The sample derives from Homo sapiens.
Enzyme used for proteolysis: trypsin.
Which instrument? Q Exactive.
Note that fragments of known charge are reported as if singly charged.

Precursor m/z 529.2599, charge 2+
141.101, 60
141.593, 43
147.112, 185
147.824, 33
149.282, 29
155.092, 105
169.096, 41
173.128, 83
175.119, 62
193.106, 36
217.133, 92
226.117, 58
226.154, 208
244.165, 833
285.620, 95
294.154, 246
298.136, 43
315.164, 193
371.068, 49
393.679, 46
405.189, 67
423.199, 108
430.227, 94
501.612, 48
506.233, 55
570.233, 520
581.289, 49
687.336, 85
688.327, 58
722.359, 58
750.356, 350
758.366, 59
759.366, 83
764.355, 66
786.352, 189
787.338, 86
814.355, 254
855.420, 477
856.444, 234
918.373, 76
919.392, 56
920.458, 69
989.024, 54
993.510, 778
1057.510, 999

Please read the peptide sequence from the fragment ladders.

Since the precursor at m/z 529.2599 has charge 2+, its neutral mass is 1056.505 Da.

Reading from the C-terminal end, the y series starts at water plus a proton (19.018):
y1 147.112: +128.094 = K
y2 244.165: +97.053 = P
y? 764.355: +520.190 = residues not identified by this step
y? 920.458: +156.103 = possibly R, or G + V (order not shown)
From the final y ion to the full peptide (MH+): 137.05 = H

The b ladder begins at 1.007 (a proton) and is read from the N-terminus:
b2 294.154: +293.147 = possibly H + R (order not shown)
b3 423.199: +129.045 = E
b4 570.233: +147.034 = M(+15.99)
b6 814.355: +244.122 = possibly F + P, or L/I + M (order not shown)
From the last b ion to the whole peptide (MH+, less water): 225.15 = possibly K + P (order not shown)

Sequence with mass gaps: H[156.103]EM[Oxidation][244.122]PK.

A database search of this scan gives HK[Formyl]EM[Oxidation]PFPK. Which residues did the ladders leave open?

- K[Formyl]: calculated 156.090, observed 156.103
- PF: calculated 244.121, observed 244.122
Total: 1056.506 Da calculated, 1056.505 Da from the precursor.

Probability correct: 90%
Fragment matches:
- y1, 147.112
- y2-H2O, 226.154
- y2, 244.165
- b4++, 285.620
- b2, 294.154
- b3-H2O, 405.189
- b3, 423.199
- b4-CH4SO, 506.233
- b4, 570.233
- b6-CH4SO, 750.356
- y6, 764.355
- b6, 814.355
- y7, 920.458
- p, 1057.510